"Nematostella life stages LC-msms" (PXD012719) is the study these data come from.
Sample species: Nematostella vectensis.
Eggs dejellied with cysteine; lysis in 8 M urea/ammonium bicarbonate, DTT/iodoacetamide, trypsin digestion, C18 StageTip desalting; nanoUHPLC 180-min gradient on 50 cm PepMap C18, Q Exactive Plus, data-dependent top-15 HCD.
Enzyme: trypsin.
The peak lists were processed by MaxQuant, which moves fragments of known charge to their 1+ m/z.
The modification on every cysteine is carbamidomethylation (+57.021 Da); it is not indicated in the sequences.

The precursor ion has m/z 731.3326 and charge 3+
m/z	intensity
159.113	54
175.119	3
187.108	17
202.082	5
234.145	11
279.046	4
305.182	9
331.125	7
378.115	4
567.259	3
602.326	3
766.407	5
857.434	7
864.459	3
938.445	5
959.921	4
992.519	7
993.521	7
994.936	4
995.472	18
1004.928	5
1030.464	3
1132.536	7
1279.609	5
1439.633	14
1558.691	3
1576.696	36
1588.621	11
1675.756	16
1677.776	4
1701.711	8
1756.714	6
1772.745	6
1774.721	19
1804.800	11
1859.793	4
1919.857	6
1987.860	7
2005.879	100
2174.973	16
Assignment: SVSNEVHCFHGGDFSNIASK, 0.99
Modified residues: only the fixed ones
Elemental formula: C93H138N28O32S
Monoisotopic mass: 2190.9753 Da
Precursor error: +0.3 ppm
Bond coverage: 14 of 19
Species: Nematostella vectensis
Precursor neutral mass: 2190.976 Da
Order taken from the database: S1-V2, G12-D13, F14-N16, S19-K20
Marked peaks: 234.145 [y2 +SK], 305.182 [y3 +A], 766.407 [y7], 938.445 [y9 +GD], 995.472 [y10 +G], 1132.536 [y11 +H], 1279.609 [y12 +F], 1439.633 [y13 +C], 1576.696 [y14 +H], 1675.756 [y15 +V], 1804.800 [y16 +E], 959.921 [y17^2+ +N], 2005.879 [y18 +S], 187.108 [b2 +SV], 1774.721 [b16], 1558.691 [y14-18], 1987.860 [y18-18], 994.936 [y18-17^2+], 1756.714 [b16-18], 159.113 [a2], 202.082 [SN internal], 331.125 [SNE internal]